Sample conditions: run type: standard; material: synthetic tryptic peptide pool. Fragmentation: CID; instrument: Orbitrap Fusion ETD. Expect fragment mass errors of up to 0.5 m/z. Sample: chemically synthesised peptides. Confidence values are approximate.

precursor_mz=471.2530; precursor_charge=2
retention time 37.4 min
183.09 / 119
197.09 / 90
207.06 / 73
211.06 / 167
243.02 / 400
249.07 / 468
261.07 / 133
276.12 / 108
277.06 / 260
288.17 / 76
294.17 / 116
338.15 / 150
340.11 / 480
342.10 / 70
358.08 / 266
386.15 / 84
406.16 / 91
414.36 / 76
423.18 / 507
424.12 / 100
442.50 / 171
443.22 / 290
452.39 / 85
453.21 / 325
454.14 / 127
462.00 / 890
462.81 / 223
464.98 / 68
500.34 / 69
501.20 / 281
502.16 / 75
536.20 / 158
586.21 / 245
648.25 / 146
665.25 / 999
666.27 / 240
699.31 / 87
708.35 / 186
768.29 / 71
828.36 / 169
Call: LYELEFK
Confidence: almost certain, 99%
Close rivals: n/a
Mods: none; Elemental formula: C46H68N8O13; Monoisotopic mass: 940.4906 Da; Precursor error: +0.9 ppm; Backbone bonds with an ion: 5 of 6; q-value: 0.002; Neutral mass: 940.491 Da; Peptide ends: one end was not made by the enzyme
Fragment annotation: 249.07 a2, 276.12 y2-H2O, 277.06 b2, 294.17 y2, 406.16 b3, 423.18 y3, 424.12 y3 M+1, 462.00 precursor-H2O(2+), 501.20 b4-H2O, 502.16 b4-H2O M+1, 536.20 y4, 648.25 b5, 665.25 y5, 666.27 y5 M+1, 828.36 y6